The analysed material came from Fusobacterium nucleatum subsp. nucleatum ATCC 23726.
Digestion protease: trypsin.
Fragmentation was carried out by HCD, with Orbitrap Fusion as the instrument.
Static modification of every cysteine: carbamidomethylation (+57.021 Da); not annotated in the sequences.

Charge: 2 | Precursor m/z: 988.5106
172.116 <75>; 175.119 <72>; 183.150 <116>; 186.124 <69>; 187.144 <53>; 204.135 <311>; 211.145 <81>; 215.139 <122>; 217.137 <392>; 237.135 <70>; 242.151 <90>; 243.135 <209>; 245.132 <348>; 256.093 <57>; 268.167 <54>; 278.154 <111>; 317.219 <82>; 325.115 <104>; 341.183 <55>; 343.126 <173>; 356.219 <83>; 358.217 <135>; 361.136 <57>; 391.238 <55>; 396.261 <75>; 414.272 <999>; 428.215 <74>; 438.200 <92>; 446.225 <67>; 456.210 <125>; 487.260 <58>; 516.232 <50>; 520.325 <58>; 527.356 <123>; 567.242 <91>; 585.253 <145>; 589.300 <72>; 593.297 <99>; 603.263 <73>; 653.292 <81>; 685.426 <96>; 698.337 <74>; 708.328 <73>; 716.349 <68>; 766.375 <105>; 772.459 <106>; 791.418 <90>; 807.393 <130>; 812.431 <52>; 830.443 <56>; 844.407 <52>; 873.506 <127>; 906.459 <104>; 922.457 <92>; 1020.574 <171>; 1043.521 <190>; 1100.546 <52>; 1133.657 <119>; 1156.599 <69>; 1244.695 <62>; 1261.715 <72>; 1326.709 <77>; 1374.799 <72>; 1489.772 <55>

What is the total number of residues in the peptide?
17 amino acid residues.

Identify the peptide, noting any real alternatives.
  MLLEYGLIHVVDSDLMK, 0.90

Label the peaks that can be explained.
y2 = 278.15, y3 = 391.24, y5 = 593.30, y6 = 708.33, y7 = 807.39, y8 = 906.46, y9 = 1043.52, y10 = 1156.60, y12 = 1326.71, y13 = 1489.77, b2 = 245.13, b3 = 358.22, b4 = 487.26, a2 = 217.14, internal LLE = 356.22

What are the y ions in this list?
y2, y3, y5, y6, y7, y8, y9, y10, y12 and y13.

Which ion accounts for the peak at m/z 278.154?
The peak at m/z 278.154 is the ion y2, which here means the last 2 residues (MK), charge 1+.

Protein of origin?
Methyltransferase domain protein (HMPREF0397_0624, D5RBN9), residues 248 to 264.